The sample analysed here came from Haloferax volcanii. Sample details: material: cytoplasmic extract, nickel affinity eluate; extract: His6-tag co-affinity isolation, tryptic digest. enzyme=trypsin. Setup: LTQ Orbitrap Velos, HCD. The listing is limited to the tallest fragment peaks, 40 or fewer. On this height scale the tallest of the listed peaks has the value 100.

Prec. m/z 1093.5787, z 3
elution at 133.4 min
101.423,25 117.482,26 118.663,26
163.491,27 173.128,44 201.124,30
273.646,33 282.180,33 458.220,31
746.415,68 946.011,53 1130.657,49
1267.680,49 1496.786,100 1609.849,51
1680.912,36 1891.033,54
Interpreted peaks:
173.128	a2
201.124	b2
282.180	int PLA
458.220	b5
746.415	y8
946.011	y20^2+
1130.657	y12
1267.680	y27^2+
1496.786	y16
1609.849	y17
1680.912	y18
1891.033	y20
Proposed sequence: SLADAVSTALAEGTTPLALGGDHSIAIGSLVGSAR (90%)
Molecular formula: C140H236N40O50; Theoretical neutral mass: 3277.7154 Da; Precursor mass error: -0.3 ppm; Matched intensity: 81%; Bond coverage: 9 of 34; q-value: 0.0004; Source protein: Arginase (rocF, A0A558GEV3); Location: 80-114; Species: Haloferax volcanii; Neutral mass: 3277.714 Da